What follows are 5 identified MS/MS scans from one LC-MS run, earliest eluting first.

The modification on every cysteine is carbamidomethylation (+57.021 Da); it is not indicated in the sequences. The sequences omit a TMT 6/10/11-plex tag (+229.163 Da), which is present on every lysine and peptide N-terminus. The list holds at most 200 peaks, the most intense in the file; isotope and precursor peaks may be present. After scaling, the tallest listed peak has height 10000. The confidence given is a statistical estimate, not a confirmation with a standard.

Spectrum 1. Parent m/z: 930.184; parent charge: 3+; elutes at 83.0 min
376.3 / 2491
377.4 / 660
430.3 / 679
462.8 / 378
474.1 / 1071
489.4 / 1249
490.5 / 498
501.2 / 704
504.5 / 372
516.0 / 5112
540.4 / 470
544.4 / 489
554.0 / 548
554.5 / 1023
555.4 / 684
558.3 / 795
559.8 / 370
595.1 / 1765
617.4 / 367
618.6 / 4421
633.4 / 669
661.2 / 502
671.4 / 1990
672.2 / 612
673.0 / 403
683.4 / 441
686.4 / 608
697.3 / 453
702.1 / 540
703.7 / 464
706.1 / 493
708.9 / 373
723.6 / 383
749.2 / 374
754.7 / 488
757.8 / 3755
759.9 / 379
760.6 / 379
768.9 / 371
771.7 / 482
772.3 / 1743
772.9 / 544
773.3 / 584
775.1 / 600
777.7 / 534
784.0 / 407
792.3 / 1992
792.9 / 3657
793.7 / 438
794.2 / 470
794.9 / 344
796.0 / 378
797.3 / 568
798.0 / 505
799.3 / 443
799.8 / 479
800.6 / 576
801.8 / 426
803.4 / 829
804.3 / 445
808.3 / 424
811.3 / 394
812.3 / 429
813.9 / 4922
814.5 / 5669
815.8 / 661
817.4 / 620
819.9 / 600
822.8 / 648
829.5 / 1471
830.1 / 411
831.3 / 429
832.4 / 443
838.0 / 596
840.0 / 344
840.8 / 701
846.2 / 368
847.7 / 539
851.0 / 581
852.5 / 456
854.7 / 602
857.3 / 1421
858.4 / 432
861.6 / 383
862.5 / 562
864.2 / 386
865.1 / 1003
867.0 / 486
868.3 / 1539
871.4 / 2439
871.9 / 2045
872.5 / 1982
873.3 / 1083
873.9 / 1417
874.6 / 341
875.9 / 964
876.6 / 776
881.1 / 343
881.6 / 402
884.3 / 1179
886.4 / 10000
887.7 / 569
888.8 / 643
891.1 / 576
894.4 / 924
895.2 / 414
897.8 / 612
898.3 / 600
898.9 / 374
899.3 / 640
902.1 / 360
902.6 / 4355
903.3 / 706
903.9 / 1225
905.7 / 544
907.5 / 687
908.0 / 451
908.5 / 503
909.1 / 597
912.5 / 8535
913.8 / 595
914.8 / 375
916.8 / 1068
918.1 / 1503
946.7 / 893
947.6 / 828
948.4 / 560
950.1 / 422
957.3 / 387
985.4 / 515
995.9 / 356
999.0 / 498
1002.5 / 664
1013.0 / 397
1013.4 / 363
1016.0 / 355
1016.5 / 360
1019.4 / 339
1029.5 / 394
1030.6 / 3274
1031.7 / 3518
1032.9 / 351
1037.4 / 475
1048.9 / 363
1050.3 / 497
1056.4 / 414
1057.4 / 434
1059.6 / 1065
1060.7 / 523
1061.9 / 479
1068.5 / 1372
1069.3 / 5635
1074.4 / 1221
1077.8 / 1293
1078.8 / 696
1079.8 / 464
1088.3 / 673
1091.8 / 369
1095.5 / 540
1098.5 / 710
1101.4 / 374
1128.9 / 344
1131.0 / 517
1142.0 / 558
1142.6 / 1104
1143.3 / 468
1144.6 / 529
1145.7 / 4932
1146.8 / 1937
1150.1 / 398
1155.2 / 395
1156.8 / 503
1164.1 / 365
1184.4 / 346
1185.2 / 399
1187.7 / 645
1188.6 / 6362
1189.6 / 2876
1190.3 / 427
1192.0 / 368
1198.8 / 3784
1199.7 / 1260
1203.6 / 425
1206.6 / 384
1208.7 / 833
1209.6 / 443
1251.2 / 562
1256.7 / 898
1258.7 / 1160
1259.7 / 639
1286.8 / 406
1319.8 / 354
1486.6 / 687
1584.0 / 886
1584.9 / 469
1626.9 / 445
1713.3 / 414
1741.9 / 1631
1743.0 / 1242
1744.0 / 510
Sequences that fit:
1) LSEITEELVQPDTFQPVTVGK: good, 95%
Molecular formula: C120[13C]8H208N26[15N]2O40
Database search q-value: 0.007
From protein: Guanine nucleotide exchange factor subunit RIC1 (Ric1, Q69ZJ7)
Residues the ladder does not order: L1-S2, E3-I4, T5-E6, V9-D12, T13-F14, P16-V17, T18-G20
Peak identities:
902.6  b6+
792.9  b12++
1031.7  b7+
376.3  y1+
829.5  y6+
916.8  b14++
1059.6  y17++
1584.0  b12+
430.3  b2+
633.4  y4+
377.4  y1+ isotope
1144.6  b8+
1584.9  b12+ isotope
1032.9  b7+ isotope

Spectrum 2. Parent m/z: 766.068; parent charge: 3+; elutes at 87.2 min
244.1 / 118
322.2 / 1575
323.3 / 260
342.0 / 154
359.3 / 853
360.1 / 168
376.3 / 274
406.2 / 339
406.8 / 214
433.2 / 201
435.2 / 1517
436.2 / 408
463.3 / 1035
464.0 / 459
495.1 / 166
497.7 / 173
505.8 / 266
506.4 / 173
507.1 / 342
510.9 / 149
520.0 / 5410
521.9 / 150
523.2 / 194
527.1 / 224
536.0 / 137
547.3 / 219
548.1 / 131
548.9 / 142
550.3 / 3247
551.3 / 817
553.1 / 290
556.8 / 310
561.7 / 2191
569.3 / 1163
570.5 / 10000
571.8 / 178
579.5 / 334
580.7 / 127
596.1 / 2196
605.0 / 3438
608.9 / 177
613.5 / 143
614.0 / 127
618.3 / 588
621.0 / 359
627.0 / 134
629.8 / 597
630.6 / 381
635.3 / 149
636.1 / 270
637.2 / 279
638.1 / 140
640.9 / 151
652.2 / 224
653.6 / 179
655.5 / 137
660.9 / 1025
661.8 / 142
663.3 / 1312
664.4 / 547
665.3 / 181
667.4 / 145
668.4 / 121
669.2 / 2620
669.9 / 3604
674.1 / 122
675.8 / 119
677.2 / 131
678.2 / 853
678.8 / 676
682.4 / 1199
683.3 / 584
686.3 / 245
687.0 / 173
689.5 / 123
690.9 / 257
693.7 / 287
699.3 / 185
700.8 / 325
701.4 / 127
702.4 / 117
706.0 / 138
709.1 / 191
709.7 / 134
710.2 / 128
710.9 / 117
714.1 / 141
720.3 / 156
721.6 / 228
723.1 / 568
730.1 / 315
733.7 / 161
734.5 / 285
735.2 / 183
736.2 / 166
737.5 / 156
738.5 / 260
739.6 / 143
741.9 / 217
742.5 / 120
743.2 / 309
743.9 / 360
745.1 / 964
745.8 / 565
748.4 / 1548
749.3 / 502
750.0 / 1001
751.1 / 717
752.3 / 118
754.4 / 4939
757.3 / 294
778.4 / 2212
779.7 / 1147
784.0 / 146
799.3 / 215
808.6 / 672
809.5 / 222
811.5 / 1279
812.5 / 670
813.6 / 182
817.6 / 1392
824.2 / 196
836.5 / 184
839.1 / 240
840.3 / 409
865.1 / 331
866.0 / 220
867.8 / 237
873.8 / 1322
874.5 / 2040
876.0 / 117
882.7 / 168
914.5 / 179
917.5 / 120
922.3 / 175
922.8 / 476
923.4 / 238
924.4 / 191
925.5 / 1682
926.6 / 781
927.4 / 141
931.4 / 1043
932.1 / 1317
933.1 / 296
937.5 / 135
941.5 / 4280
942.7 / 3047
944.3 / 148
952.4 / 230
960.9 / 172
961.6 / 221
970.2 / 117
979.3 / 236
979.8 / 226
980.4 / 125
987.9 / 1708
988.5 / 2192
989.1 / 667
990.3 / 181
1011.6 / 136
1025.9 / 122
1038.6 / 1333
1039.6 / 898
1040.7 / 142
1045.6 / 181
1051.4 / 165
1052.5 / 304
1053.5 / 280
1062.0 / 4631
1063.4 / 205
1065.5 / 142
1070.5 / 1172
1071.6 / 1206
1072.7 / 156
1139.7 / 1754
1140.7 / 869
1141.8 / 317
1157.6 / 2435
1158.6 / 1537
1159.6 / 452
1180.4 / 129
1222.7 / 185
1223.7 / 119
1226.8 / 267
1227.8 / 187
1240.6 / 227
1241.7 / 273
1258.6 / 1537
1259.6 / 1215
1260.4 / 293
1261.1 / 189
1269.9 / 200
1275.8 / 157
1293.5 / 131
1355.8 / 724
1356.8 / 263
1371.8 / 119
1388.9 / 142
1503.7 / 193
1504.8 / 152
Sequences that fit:
1) EPLLENLTSEYDLDLFR: firm, 99%
Molecular formula: C101[13C]4H163N22[15N]O34
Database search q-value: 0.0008
From protein: Histone acetyltransferase KAT7 (Kat7, Q5SVQ0)
Residues the ladder does not order: P2-L3
Peak identities:
570.5  b8++
520.0  b7++
1062.0  b16++
941.5  y7+
605.0  b9-H2O++
550.3  y4+
942.7  y7+ isotope
1157.6  y9+
778.4  y6+
988.5  b15++
1139.7  b8+
925.5  b6+
322.2  y2+
1158.6  y9+ isotope
1258.6  y10+
435.2  y3+
817.6  b12++
1038.6  b7+
873.8  b13++
663.3  y5+
811.5  b5+
1259.6  y10+ isotope
682.4  b4+
1070.5  y8+
569.3  b3+
931.4  b14++
463.3  b6++
1039.6  b7+ isotope
1140.7  b8+ isotope
359.3  b1+
926.6  b6+ isotope
1355.8  b10+
812.5  b5+ isotope
629.8  y10++
683.3  b4+ isotope
436.2  y3+ isotope
1226.8  b9+
1356.8  b10+ isotope
1240.6  y10-H2O+
1227.8  b9+ isotope
360.1  b1+ isotope

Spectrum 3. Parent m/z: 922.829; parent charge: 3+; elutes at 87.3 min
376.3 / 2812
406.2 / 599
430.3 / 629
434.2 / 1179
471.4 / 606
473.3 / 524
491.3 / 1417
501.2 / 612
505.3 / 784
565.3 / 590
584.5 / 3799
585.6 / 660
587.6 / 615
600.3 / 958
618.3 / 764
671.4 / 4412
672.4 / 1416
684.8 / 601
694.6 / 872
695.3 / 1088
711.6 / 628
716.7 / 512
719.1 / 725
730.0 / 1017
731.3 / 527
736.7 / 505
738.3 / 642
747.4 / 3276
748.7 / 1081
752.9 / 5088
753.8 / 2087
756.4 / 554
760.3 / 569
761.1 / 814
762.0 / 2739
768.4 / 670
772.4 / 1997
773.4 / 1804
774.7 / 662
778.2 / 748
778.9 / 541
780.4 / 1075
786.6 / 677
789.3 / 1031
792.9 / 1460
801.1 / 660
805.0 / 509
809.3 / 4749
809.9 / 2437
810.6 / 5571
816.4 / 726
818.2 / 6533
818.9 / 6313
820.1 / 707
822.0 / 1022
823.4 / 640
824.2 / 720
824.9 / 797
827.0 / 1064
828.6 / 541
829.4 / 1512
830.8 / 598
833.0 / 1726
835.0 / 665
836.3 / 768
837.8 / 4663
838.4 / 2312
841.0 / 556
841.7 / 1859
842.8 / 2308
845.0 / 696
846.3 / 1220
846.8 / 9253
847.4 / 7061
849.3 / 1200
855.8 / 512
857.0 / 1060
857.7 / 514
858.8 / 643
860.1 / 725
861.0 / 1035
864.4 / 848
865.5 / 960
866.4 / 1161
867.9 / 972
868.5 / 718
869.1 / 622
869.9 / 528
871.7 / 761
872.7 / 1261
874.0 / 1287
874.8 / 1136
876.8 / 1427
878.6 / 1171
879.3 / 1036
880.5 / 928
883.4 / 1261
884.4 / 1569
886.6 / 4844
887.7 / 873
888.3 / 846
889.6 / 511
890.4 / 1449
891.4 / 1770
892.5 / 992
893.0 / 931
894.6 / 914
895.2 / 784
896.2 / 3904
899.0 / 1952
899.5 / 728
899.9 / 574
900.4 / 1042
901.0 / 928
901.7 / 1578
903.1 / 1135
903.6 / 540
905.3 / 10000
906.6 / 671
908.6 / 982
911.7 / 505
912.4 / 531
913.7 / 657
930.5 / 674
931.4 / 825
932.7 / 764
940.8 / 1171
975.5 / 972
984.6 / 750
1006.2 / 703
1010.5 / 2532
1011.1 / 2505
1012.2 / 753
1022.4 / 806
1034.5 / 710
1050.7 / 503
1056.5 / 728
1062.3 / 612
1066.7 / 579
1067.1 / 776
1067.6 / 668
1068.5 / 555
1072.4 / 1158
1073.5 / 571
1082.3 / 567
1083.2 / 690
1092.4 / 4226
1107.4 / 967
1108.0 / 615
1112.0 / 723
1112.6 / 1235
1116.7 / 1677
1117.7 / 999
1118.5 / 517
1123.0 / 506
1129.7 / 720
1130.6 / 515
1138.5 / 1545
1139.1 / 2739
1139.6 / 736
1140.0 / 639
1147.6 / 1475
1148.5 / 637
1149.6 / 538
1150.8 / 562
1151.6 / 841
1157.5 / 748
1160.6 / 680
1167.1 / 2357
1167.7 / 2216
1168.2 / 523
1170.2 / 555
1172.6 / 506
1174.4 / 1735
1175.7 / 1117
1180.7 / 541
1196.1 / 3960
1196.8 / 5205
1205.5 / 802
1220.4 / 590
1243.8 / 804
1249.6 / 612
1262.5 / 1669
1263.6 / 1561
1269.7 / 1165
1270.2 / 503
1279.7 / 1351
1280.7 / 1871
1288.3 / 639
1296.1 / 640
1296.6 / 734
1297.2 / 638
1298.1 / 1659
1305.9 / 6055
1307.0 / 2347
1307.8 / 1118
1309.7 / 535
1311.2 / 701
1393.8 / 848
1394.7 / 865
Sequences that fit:
1) GFPTDATLDDIKEWLDDK: firm, 98%
Molecular formula: C117[13C]12H199N24[15N]3O39
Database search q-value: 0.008
From protein: Lupus La protein homolog (Ssb, P32067)
Residues the ladder does not order: G1-F2, P3-D5, T7-L8, I11-K12, W14-D16
Peak identities:
905.3  y5+
818.2  b6+
810.6  y9++
752.9  y8++
1196.1  b17++
747.4  b5+
376.3  y1+
1010.5  y13++
1167.1  y16++
1262.5  b10+
1263.6  b10+ isotope
1138.5  b16++
1147.6  b9+
491.3  y2+
434.2  b2+
867.9  y10++
931.4  b13++
1034.5  y6+
1148.5  b9+ isotope
406.2  a2+

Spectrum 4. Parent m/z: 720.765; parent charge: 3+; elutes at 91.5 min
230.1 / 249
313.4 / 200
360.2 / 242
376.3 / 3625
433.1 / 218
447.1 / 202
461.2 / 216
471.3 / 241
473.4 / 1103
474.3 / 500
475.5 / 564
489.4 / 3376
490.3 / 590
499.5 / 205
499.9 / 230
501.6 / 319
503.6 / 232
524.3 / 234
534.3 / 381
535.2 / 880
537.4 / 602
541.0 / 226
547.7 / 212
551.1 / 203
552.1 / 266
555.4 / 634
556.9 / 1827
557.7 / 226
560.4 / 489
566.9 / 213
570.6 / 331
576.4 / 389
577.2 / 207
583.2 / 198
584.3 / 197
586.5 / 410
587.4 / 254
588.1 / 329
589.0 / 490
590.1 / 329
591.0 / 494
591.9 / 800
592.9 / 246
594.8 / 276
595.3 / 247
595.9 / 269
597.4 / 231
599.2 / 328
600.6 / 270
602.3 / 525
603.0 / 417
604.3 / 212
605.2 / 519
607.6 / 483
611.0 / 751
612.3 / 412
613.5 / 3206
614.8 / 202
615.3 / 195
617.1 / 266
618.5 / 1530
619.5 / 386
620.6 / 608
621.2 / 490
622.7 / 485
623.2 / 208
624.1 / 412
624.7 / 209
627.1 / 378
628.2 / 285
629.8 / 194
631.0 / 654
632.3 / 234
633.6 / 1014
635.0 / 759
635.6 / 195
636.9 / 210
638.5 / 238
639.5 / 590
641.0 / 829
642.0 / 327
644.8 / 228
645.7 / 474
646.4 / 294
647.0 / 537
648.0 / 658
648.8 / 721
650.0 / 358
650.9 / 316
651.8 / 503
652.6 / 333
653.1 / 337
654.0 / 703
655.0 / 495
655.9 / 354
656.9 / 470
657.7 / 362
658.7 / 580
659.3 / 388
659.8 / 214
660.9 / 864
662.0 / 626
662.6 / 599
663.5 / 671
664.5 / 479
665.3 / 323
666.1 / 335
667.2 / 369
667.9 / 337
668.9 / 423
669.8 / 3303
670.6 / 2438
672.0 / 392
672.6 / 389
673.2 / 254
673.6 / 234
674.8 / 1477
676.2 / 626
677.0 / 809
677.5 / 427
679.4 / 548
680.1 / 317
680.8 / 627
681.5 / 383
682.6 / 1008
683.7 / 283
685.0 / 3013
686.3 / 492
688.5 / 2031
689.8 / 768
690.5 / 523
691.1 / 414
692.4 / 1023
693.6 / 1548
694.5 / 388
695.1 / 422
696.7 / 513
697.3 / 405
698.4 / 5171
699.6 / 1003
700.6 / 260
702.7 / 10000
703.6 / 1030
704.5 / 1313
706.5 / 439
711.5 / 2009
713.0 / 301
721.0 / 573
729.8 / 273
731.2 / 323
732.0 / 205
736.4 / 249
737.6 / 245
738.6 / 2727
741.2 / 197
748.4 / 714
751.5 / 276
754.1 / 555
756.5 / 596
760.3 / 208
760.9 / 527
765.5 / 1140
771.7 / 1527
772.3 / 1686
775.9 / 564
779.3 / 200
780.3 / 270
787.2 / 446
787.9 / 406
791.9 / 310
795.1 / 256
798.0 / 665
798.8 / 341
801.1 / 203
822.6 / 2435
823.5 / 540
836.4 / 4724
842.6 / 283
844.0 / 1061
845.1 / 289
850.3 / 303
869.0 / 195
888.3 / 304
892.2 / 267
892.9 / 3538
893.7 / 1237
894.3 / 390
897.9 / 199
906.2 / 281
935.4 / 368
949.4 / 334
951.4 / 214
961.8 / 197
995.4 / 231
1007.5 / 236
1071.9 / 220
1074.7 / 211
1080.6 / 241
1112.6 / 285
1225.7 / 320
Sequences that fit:
1) NPPNLALYLLGFELK: good, 90%
Molecular formula: C98[13C]8H168N20[15N]2O25
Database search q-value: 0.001
From protein: MKIAA0225 protein (Nup205, Q6ZQG1)
Residues the ladder does not order: N1-Y8, G11-F12
Peak identities:
698.4  y10++ or b11++
836.4  b13++ or b6+
376.3  y1+
892.9  b14++
489.4  y2+
669.8  b10++
613.5  b9++
822.6  y5+
556.9  b8++
772.3  b12++
618.5  y3+
765.5  y4+ or b5+
660.9  b10-H2O++
490.3  y2+ isotope
823.5  y5+ isotope
619.5  y3+ isotope
1225.7  b9+

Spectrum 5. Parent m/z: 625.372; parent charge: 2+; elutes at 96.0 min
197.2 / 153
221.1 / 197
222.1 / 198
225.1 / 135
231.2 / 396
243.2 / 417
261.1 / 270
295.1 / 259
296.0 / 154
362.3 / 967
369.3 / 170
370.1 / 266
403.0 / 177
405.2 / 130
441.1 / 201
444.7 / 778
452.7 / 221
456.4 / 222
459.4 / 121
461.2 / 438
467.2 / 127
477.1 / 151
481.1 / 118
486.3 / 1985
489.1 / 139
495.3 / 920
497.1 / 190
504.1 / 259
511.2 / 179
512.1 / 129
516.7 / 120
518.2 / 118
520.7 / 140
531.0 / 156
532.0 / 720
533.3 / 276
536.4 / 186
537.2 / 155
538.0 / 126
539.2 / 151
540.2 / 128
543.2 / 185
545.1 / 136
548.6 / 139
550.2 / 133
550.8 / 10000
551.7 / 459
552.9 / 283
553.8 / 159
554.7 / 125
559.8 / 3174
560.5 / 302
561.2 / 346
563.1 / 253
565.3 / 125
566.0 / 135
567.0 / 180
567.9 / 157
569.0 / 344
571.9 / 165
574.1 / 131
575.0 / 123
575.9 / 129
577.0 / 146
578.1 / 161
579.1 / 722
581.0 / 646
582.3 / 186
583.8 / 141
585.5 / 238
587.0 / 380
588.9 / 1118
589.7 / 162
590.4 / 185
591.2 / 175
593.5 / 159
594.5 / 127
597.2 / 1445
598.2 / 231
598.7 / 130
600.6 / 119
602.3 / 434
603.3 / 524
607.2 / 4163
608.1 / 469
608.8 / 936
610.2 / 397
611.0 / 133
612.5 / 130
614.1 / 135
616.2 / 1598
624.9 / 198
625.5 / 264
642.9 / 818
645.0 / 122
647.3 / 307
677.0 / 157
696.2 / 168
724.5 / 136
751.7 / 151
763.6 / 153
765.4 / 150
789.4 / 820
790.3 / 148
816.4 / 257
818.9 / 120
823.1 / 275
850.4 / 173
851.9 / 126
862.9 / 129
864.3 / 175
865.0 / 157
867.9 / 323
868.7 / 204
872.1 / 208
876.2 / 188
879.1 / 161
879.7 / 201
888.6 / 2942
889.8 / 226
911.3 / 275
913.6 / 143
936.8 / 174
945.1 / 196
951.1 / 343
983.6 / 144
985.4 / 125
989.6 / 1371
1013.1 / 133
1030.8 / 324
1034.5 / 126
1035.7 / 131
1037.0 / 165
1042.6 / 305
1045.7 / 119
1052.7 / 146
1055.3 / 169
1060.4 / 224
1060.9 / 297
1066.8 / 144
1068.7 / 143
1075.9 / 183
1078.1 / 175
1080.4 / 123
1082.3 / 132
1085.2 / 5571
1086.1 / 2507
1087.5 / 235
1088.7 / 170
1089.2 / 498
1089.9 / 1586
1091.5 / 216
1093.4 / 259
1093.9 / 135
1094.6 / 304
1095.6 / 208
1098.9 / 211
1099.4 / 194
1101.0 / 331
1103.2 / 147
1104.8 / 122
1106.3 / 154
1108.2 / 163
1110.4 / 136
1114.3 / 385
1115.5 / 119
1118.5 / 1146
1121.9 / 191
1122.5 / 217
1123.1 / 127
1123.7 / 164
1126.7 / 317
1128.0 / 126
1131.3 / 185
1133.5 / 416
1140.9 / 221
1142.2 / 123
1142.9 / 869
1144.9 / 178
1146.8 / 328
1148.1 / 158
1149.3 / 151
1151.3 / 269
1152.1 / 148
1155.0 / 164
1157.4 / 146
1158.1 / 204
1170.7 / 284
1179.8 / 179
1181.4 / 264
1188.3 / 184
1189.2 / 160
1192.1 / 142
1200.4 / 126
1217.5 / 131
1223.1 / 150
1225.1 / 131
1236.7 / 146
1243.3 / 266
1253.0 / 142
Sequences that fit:
1) LLFWVTEI: good, 90%
Molecular formula: C60[13C]4H97N10[15N]O14
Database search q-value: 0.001
From protein: Nucleoporin Nup37 (Nup37, Q9CWU9)
Residues the ladder does not order: L1-L2
Peak identities:
888.6  b5+
616.2  parent-H2O++
989.6  b6+
1118.5  b7+
362.3  y3+
789.4  b4+
603.3  b3+
461.2  y4+
243.2  y2-H2O+
647.3  y5+
261.1  y2+
585.5  b3-H2O+
456.4  b2+
790.3  b4+ isotope

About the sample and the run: The sample was sourced from Mus musculus. The sample: strain: embryonic stem cells; material: cells; extract: CAPTURE2.0 biotin pull-down (biotinylated dCas9 with MIR-targeting sgRNAs). Digestion of the proteins employed trypsin. Tandem mass spectra were obtained on Orbitrap Eclipse by means of CID fragmentation. Low-resolution MS/MS; allow 0.5 m/z on fragment masses.